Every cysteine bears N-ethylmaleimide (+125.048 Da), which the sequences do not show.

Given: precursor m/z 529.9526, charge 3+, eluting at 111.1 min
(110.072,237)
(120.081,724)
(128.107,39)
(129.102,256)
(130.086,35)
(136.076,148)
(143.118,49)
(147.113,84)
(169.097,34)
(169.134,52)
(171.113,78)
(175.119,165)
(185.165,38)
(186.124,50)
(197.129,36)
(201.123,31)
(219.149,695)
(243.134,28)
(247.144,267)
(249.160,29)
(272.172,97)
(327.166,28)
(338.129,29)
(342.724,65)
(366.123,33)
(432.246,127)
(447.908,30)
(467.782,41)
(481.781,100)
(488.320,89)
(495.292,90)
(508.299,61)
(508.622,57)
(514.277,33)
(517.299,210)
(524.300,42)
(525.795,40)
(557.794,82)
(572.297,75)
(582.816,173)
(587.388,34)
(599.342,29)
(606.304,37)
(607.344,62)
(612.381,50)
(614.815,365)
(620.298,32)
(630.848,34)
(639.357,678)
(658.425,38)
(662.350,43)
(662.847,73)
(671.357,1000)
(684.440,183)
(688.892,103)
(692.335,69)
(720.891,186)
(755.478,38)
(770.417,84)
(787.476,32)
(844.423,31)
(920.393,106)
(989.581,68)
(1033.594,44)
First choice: FVINSALRDHLM[Oxidation]R
Assignment confidence: firm, 99%
Mods: oxidation on M12; Molecular formula: C69H114N22O19S; Error: +0.5 ppm; Bond coverage: 7 of 12; Protein match: D19A protein (D19A, O18401); Residues: 413-425; Precursor neutral mass: 1586.836 Da; Stretches of unproven order: A6-D9, H10-M12
Explained peaks:
immonium H: 110.072
immonium F: 120.081
y(1): 175.119
a(2): 219.149
b(2): 247.144
y(11)+++: 447.908
y(4)-CH4SO: 508.299
precursor-CH4SO+++: 508.622
y(8)++: 514.277
y(9)-CH4SO++: 525.795
y(9)++: 557.794
y(4): 572.297
y(10)-CH4SO++: 582.816
y(10)-NH3++: 606.304
y(10)++: 614.815
y(11)-CH4SO++: 639.357
y(11)-H2O++: 662.350
y(11)-NH3++: 662.847
y(11)++: 671.357
y(12)-CH4SO++: 688.892
y(12)++: 720.891

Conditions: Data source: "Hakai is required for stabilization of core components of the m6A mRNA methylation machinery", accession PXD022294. Sample species: Drosophila melanogaster. The sample: strain: S2R+; material: cells; genotype: control knockdown (lacZ dsRNA). The enzyme used for digestion was trypsin. Acquired on Q Exactive Plus with HCD.